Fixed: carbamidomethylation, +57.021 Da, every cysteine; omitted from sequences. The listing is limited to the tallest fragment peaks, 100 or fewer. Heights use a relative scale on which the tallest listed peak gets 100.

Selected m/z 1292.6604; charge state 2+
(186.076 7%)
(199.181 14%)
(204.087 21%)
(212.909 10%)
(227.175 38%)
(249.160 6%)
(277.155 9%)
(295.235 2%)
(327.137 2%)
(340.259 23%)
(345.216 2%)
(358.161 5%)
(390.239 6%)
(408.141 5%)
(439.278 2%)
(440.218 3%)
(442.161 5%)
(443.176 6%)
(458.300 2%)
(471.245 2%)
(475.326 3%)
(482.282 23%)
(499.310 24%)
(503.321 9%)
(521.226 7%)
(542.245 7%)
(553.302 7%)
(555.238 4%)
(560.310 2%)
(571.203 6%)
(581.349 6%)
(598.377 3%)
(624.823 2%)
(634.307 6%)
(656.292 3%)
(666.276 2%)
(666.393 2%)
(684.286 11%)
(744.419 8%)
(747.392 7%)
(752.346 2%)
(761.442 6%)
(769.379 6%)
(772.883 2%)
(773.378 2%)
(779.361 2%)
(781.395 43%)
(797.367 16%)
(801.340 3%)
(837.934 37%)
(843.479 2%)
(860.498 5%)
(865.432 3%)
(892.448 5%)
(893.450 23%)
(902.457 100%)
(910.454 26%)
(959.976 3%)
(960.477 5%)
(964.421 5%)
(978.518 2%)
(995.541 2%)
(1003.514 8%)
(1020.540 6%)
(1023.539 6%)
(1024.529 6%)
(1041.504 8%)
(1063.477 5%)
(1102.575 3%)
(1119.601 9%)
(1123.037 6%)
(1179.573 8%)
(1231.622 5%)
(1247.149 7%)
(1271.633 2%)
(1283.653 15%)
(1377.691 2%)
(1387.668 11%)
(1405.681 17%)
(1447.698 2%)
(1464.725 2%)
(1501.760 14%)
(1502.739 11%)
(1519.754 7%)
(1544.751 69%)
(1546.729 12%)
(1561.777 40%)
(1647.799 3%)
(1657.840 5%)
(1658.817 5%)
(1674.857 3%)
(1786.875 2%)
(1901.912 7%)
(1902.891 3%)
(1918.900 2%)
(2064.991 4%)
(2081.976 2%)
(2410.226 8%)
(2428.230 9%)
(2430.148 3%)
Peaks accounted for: 499.310: y_4, 598.377: y_5 +V, 761.442: y_6 +Y, 1020.540: y_8 +CV, 1119.601: y_9 +V, 624.823: y_10++ +E, 1377.691: y_11 +E, 1464.725: y_12 +S, 1561.777: y_13 +P, 781.395: y_13++, 1674.857: y_14 +I, 837.934: y_14++, 902.457: y_15++ +E, 959.976: y_16++ +D, 2081.976: y_17 +Y, 1041.504: y_17++, 1123.037: y_18++ +Y, 1179.573: y_19++ +L, 227.175: b_2 +LI, 340.259: b_3 +L, 503.321: b_4 +Y, 666.393: b_5 +Y, 910.454: b_7 +DE, 1023.539: b_8 +I, 482.282: y_4-NH3, 581.349: y_5-NH3, 744.419: y_6-NH3, 843.479: y_7-NH3, 1003.514: y_8-NH3, 1231.622: y_10-NH3, 1544.751: y_13-NH3, 772.883: y_13-NH3++, 1657.840: y_14-NH3, 1786.875: y_15-NH3, 893.450: y_15-H2O++, 1901.912: y_16-NH3, 892.448: b_7-H2O, 1102.575: b_9-H2O, 1447.698: b_12-H2O, 199.181: a_2, 475.326: a_4, 995.541: a_8, 1283.653: precursor-H2O++, 249.160: internal LY-CO, 277.155: internal LY, 358.161: internal DEI, 390.239: internal ILY, 408.141: internal YDE, 440.218: internal LYY, 442.161: internal YYD, 443.176: internal PSEE, 521.226: internal YDEI, 542.245: internal PSEEV, 553.302: internal ILYY, 571.203: internal YYDE, 773.378: y_13-NH3++ M+1, 960.477: y_16++ M+1
Proposed sequence: LILYYDEIPSEEVCVYVPARR (confidence 0.99)
Mods: only the fixed ones | Precursor mass error: +0.7 ppm | Explained intensity: 73% | Backbone bonds with an ion: 15 of 20 | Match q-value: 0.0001 | Source protein: Alpha-macroglobulin receptor-binding domain-containing protein (DPMN_108714, A0A9D4K9B6) | Location: 251-271 | Taxon: Dreissena polymorpha | Stretches of unproven order: C14-V15, P18-R21

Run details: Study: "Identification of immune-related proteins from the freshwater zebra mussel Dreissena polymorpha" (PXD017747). Taxon: Dreissena polymorpha. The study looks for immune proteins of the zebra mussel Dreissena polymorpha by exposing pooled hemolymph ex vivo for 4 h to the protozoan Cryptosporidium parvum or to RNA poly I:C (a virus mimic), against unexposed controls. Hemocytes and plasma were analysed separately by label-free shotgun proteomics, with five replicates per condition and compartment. The digest was prepared with trypsin. For these measurements the instrument was Q Exactive HF.